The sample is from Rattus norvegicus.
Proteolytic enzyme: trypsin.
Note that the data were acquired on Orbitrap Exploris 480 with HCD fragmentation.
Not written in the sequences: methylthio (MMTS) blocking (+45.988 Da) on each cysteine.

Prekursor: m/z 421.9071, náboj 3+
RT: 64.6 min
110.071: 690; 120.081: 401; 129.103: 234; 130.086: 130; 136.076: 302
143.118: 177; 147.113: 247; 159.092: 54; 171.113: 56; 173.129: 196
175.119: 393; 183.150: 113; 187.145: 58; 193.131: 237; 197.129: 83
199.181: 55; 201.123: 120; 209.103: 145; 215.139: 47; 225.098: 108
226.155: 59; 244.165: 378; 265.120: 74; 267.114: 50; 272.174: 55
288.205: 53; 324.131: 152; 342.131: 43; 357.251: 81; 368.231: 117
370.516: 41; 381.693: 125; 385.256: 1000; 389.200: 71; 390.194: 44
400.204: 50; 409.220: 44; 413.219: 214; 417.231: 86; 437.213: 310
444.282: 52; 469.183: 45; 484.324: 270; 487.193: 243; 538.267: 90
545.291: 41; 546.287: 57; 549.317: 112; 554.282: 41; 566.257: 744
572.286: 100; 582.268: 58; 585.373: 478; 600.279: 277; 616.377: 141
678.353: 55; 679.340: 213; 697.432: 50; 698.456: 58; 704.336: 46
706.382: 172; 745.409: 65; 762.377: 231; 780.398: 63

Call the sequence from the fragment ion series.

The 3+ precursor at m/z 421.9071 corresponds to a neutral mass of 1262.699 Da.

y-ion ladder, read starting at the C-terminus, from H2O plus a proton (19.018):
y1 175.119: +156.101 = R
y2 288.205: +113.086 = L/I
y3 385.256: +97.051 = P
y4 484.324: +99.068 = V
y5 585.373: +101.049 = T
y6 698.456: +113.083 = L/I
Gap from the last y ion to MH+: 565.25 = unidentified residues

The b series is read from the N-terminus and starts from a proton (1.007):
b2 209.103: +208.096 = possibly A + H
b3 324.131: +115.028 = D
b4 437.213: +113.082 = L/I
b5 566.257: +129.044 = E
b6 679.340: +113.083 = L/I

Result: (208.096 Da)DLELTVPLR, incomplete where a mass is shown. Each L may be isoleucine.

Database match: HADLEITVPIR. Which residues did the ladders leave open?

208.096 Da is HA, whose residues add up to 208.096.
Calculated mass 1262.698 Da; observed 1262.699 Da.

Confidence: confident
Peak assignments:
110.07  immonium H
173.13  internal TV-28
175.12  y1
187.15  internal IT-28
193.13  y3^2+
197.13  internal VP
201.12  internal TV
209.10  b2
215.14  internal IT
288.21  y2
324.13  b3
368.23  y3-17
381.69  b7-18^2+
385.26  y3
409.22  a4
437.21  b4
484.32  y4
566.26  b5
585.37  y5
679.34  b6
698.46  y6
762.38  b7-18